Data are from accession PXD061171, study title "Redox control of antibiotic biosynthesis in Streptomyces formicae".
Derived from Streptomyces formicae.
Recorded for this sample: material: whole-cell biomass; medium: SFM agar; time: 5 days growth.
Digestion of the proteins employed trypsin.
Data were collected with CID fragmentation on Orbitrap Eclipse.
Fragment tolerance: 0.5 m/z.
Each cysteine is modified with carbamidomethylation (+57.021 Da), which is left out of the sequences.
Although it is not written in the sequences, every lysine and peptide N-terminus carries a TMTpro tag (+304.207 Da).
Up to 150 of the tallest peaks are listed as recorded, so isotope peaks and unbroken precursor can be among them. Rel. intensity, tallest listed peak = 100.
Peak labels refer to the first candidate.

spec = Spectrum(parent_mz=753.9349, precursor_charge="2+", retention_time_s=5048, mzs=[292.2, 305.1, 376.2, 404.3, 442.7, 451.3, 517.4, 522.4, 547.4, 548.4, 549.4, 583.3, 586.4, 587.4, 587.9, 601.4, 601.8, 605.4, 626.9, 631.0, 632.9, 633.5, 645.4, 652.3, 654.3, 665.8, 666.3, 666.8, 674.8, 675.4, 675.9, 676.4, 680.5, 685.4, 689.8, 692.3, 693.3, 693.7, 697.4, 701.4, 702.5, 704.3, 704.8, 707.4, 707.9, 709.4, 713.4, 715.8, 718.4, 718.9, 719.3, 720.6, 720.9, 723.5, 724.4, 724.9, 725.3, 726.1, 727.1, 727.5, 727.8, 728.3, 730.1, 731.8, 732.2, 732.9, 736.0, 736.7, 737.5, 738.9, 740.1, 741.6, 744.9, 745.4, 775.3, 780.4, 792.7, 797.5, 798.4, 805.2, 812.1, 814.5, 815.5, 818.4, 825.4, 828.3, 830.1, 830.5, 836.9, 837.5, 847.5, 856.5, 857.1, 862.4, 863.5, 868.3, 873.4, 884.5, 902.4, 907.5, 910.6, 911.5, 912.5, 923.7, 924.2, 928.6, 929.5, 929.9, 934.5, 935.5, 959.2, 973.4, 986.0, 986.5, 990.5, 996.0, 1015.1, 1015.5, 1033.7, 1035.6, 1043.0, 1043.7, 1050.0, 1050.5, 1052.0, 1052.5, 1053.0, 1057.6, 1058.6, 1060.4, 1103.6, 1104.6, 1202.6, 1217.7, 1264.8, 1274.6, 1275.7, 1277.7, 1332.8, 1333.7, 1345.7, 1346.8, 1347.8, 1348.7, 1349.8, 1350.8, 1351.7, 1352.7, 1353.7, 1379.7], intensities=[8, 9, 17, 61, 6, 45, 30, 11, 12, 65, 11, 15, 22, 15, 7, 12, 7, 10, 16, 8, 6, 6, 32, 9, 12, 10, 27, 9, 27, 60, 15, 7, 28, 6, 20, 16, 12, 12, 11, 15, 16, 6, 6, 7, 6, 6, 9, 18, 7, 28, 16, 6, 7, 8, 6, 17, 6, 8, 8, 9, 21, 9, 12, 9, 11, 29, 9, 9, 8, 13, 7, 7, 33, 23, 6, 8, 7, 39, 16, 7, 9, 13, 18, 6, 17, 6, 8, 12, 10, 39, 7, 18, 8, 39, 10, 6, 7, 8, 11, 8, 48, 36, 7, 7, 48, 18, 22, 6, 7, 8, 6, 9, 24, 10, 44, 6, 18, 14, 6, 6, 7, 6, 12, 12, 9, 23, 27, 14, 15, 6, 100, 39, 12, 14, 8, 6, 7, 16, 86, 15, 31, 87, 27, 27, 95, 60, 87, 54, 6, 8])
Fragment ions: 605.4 = y5; 692.3 = y6; 862.4 = y8; 990.5 = y9; 1103.6 = y10; 404.3 = b1; 517.4 = b2; 645.4 = b3; 702.5 = b4; 815.5 = b5; 1033.7 = b7; 1217.7 = b9; 1332.8 = b10; 685.4 = b4-NH3; 376.2 = a1; 744.9 = prec-H2O++; 863.5 = y8 M+1; 1333.7 = b10 M+1
Ranking:
* VIQGLSMAIDR, probability 0.99
PTMs: only the fixed ones
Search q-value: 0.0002